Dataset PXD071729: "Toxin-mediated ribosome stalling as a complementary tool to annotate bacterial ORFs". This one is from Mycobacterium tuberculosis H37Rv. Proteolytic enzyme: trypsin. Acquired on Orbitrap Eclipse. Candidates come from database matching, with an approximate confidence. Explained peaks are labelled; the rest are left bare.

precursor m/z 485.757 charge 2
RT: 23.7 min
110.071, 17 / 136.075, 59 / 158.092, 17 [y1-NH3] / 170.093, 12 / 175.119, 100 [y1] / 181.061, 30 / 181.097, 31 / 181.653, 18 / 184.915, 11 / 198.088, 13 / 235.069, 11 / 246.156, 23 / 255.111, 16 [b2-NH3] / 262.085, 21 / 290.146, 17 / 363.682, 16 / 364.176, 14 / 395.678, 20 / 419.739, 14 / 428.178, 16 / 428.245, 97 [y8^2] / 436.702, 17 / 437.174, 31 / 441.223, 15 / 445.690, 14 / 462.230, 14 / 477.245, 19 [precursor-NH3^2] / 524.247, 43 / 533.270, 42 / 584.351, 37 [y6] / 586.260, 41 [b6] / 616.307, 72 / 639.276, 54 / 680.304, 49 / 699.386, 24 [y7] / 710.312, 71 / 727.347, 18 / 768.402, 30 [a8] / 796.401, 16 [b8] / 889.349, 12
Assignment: DRDGAAPIR
Probability: 0.99
Mods: none
Intensity explained: 33%
Backbone bonds with an ion: 5 of 8
Source protein: Phenolphthiocerol/phthiocerol polyketide synthase subunit A (ppsA, P9WQE7)
Position in protein: 1579-1587
Order not fixed by the main ion series: G4-A6, P7-I8